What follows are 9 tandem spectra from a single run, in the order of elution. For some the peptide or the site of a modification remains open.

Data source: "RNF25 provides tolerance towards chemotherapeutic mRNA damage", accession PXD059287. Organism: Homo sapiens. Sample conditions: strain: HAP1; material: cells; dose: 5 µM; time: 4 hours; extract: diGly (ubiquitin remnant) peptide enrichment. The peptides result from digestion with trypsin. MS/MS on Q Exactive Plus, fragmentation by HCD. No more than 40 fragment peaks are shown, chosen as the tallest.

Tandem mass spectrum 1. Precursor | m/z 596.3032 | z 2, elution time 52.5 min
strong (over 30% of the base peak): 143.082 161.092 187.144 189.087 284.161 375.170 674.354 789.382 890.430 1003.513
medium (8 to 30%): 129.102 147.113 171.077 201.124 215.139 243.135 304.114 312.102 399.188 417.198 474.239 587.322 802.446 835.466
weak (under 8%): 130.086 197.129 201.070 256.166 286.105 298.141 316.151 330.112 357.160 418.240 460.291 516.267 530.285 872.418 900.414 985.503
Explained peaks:
ion	m/z
y1 +K	147.113
y2 +C[+125.0477]	375.170
y3 +V	474.239
y4 +L	587.322
y5 +S	674.354
y6 +D	789.382
y7 +T	890.430
y8 +L	1003.513
b2 +ST	189.087
y1-H2O	129.102
y1-NH3	130.086
y2-H2O	357.160
y7-H2O	872.418
y8-H2O	985.503
b2-H2O	171.077
b3-H2O	284.161
a2	161.092
TL-CO internal	187.144
TL-H2O internal	197.129
SL internal	201.124
TL internal	215.139
TDS-H2O internal	286.105
DSL-H2O internal	298.141
TDS internal	304.114
DSL internal	316.151
LTDS internal	417.198
Proposed peptides:
  STLTDSLVC[+125.0477]K (high)

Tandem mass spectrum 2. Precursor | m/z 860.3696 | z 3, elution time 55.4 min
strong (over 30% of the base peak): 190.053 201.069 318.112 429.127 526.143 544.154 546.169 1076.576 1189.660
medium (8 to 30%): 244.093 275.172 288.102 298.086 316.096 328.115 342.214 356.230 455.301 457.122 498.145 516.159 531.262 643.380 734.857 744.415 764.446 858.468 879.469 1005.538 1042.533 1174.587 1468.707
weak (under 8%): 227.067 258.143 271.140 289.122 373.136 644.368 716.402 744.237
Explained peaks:
ion	m/z
y5	764.446
y6 +D	879.469
y7 +Y	1042.533
y11	1468.707
y11 2+	734.857
b2 +DQ	244.093
b3 +E	373.136
y3-NH3	342.214
b2-NH3	227.067
Proposed peptides:
  DQEEEMDYAPDDVYDYK[GG]IAR (high)

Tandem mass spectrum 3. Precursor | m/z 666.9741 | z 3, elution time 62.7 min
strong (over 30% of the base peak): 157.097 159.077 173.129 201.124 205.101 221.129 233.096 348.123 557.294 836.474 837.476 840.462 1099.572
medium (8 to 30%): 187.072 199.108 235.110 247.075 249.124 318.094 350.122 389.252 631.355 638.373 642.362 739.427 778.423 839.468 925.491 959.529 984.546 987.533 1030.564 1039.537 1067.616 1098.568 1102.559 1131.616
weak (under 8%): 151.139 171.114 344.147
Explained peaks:
ion	m/z
y2 +K[GG]K	389.252
y4 +NQ	631.355
y5 +F	778.423
y6 +F	925.491
y7 +N	1039.537
b2 +DA	187.072
a2	159.077
Proposed peptides:
  DASDDLDDLNFFNQK[GG]K (moderate)
  DASDDLDDLNFFNQKK[GG] (very low)

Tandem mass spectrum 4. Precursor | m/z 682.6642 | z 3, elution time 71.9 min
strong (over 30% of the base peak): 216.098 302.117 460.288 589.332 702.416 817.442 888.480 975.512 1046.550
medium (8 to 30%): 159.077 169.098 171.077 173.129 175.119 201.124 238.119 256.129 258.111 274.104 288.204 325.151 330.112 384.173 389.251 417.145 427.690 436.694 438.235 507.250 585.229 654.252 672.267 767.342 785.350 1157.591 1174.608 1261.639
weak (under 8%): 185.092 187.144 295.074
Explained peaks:
ion	m/z
y1 +R	175.119
y2 +L	288.204
y3 +T	389.251
y4 +A	460.288
y5 +E	589.332
y6 +L	702.416
y7 +D	817.442
y8 +A	888.480
y9 +S	975.512
y10 +A	1046.550
y11 +Q	1174.608
y12 +S	1261.639
b2 +TC[+125.0477]	330.112
b3 +S	417.145
b5 +PA	585.229
b6 +S	672.267
b7 +L	785.350
y11-NH3	1157.591
b6-H2O	654.252
b7-H2O	767.342
a2	302.117
AS internal	159.077
PA internal	169.098
SL-CO internal	173.129
SP internal	185.092
SL internal	201.124
SQ internal	216.098
SPA-H2O internal	238.119
SPA internal	256.129
SAD internal	274.104
Proposed peptides:
  TC[+125.0477]SPASLSQASADLEATLR (high)

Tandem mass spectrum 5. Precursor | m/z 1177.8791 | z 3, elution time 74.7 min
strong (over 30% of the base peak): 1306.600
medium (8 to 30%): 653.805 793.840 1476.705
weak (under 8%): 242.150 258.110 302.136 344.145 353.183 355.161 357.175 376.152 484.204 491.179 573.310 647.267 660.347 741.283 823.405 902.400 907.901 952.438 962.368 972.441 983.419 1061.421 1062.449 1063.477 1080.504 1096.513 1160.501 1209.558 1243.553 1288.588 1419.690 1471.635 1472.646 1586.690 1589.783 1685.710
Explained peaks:
ion	m/z
y4	573.310
y5 +S	660.347
y6 +Y	823.405
y7 +E	952.438
y8 +Q	1080.504
y9 +E	1209.558
y10 +P	1306.600
y10 2+	653.805
y11 +I	1419.690
y12 +G	1476.705
y13 +L	1589.783
b3 +VSD	302.136
b6 +YEM[+15.9949]	741.283
b7 +K[+114.0429]	983.419
b8 +L	1096.513
b9 +M[+15.9949]	1243.553
b11 +DL	1471.635
b12 +D	1586.690
b12 2+	793.840
b14 2+ +VE	907.901
y8-NH3	1063.477
y10-H2O	1288.588
QL internal	242.150
EQ internal	258.110
DLD internal	344.145
PEQ internal	355.161
VEQ internal	357.175
LM[+15.9949]D internal	376.152
PEQE internal	484.204
M[+15.9949]DLD internal	491.179
PEQEY internal	647.267
b11 M+1	1472.646
Proposed peptides:
  VSDYEM[+15.9949]K[+114.0429]LM[+15.9949]DLDVEQLGIPEQEYSC[+125.0477]VVK (high)

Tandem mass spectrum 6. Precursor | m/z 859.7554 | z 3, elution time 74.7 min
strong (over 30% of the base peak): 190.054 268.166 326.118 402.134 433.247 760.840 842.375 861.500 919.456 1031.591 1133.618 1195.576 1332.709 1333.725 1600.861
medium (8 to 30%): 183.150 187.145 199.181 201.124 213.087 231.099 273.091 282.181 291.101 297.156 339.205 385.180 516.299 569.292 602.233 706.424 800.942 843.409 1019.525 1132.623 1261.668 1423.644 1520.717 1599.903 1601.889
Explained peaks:
ion	m/z
y5	706.424
y8 +PDI	1031.591
y8 2+	516.299
y9 +T	1132.623
y10 +E	1261.668
y11 +A	1332.709
b1 +[Acetyl]-M[Oxidation]	190.054
b2 +T	291.101
b2-H2O	273.091
b3-H2O	402.134
PAV internal	268.166
APAV internal	339.205
PAVAET internal	569.292
Proposed peptides:
  [Acetyl]-M[Oxidation]TEWETAAPAVAETPDIKLFGK[GG] (low)
  [Acetyl]-M[Oxidation]TEWETAAPAVAETPDIK[GG]LFGK (low)

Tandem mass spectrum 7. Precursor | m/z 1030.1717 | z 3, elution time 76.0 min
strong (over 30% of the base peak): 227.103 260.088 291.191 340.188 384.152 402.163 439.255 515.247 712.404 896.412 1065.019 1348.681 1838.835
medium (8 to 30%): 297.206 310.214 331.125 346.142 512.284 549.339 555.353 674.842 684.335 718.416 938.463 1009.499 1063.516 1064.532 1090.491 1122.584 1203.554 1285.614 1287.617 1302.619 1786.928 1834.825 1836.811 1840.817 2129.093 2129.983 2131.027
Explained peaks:
ion	m/z
y4	512.284
y6 +GD	684.335
y8 +PD	896.412
y9 +L	1009.499
y10 +I	1122.584
y12 +PE	1348.681
y12 2+	674.842
y16	1786.928
b10	1203.554
b11 +V	1302.619
IVP internal	310.214
PEI internal	340.188
PIVE internal	439.255
Proposed peptides:
  YASIC[+125.0477]QQNGIVPIVEPEILPDGDHDLK (high)

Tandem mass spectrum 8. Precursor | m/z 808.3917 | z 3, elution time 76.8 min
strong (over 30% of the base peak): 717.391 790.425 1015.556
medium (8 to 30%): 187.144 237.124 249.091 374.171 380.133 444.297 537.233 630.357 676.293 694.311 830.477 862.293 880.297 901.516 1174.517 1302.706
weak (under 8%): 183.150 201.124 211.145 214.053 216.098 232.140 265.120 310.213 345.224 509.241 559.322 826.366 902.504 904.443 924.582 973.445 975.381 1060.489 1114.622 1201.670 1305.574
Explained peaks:
ion	m/z
y2 +GR	232.140
y3 +L	345.224
y4 +V	444.297
y5 +D	559.322
y6 +A	630.357
y7 +S	717.391
y8 +L	830.477
y9 +A	901.516
y10 +N	1015.556
y11 +V	1114.622
y12 +S	1201.670
y13 +T	1302.706
b2 +TM[+15.9949]	249.091
b3 +M	380.133
b8	880.297
b8-H2O	862.293
b9-H2O	975.381
SI internal	201.124
Proposed peptides:
  TM[+15.9949]MAC[+125.0477]GGSIQTSVNALSADVLGR (high)

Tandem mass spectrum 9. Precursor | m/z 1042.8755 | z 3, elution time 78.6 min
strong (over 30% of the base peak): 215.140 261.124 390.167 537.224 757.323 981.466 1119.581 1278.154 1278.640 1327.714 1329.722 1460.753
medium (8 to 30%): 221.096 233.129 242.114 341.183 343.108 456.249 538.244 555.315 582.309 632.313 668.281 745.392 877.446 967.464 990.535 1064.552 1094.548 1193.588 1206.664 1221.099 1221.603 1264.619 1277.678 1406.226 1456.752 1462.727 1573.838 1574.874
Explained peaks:
ion	m/z
y5	632.313
y6 +I	745.392
y9 +GYV	1064.552
y10 +E	1193.588
y11 +A	1264.619
y13 +PV	1460.753
y14 +I	1573.838
y23 2+	1221.099
y24 2+ +I	1277.678
y27 2+ +GTV	1406.226
y28 2+ +T	1456.752
b2 +TL	215.140
b5-H2O	456.249
b6-H2O	555.315
y23 2+ M+1	1221.603
Proposed peptides:
  TLTGTVIDSGDGVTHVIPVAEGYVIGSC[+125.0477]IK (high)